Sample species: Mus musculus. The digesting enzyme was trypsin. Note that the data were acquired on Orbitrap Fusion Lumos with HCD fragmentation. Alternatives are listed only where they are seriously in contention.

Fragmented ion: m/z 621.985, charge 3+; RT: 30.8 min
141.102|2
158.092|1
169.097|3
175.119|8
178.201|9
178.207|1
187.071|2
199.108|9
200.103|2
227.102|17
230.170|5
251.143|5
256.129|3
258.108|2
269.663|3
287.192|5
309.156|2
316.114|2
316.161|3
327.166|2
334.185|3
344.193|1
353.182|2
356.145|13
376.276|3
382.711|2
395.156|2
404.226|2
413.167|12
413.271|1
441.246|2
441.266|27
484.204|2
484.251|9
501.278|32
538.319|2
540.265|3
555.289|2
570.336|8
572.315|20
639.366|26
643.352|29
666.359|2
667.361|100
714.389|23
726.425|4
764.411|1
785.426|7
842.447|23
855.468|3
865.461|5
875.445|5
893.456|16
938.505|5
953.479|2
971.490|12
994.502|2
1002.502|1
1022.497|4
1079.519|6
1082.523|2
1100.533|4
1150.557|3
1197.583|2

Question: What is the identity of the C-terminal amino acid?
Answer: Arginine, written R.

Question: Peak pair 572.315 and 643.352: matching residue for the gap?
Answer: The match is alanine (A): gap 71.037, residue mass 71.037.

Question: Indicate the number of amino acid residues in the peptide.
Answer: A total of 18 residues.

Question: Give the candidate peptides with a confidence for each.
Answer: [TMT6plex]-GPGPEPEEGAAAAPASAR - 99%

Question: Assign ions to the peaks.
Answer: internal AP-CO (141.102) | y1-NH3 (158.092) | internal AP (169.097) | y1 (175.119) | internal EG (187.071) | internal PE-CO (199.108) | internal GAA (200.103) | internal PE (227.102) | intact tag (230.170) | y5²⁺ (251.143) | internal PAS (256.129) | internal EGA (258.108) | b1 (287.192) | internal EEG (316.114) | y3-NH3 (316.161) | internal APAS (327.166) | internal EPE (356.145) | y4 (404.226) | internal PEEG (413.167) | a3 (413.271) | b3 (441.266) | internal PEEGA (484.204) | y5-NH3 (484.251) | y5 (501.278) | b4 (538.319) | y6-NH3 (555.289) | y6 (572.315) | a5 (639.366) | y7 (643.352) | b5 (667.361) | y8 (714.389) | b6 (764.411) | y9 (785.426) | y10 (842.447) | a7 (865.461) | b7-H2O (875.445) | b7 (893.456) | y11-H2O (953.479) | y11 (971.490) | a8 (994.502) | b8 (1022.497) | b9 (1079.519) | y12-H2O (1082.523) | y12 (1100.533) | b10 (1150.557) | y13 (1197.583)